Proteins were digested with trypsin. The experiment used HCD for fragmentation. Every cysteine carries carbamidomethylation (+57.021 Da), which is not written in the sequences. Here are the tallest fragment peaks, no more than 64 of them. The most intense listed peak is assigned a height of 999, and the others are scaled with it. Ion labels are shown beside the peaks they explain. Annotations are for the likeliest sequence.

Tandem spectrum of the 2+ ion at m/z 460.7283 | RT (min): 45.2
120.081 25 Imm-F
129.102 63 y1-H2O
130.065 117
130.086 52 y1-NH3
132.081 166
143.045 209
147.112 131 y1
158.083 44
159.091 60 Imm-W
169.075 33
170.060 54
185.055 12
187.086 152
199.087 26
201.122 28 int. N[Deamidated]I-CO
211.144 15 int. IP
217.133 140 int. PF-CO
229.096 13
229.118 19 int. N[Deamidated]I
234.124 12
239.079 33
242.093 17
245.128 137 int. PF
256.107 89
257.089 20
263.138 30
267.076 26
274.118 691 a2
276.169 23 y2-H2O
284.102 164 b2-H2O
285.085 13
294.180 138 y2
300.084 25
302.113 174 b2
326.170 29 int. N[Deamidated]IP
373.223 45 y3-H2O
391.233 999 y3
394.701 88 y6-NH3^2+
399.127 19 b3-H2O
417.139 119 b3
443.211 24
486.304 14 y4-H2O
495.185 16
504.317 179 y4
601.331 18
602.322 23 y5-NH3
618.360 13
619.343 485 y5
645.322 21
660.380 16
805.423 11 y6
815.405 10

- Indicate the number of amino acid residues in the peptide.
  Number of residues: 7.

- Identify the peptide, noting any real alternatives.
  DWN[Deamidated]IPFK (prob. 99%)

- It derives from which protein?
  MKI67 FHA domain-interacting nucleolar phosphoprotein (NIFK, Q9BYG3), residues 133 to 139.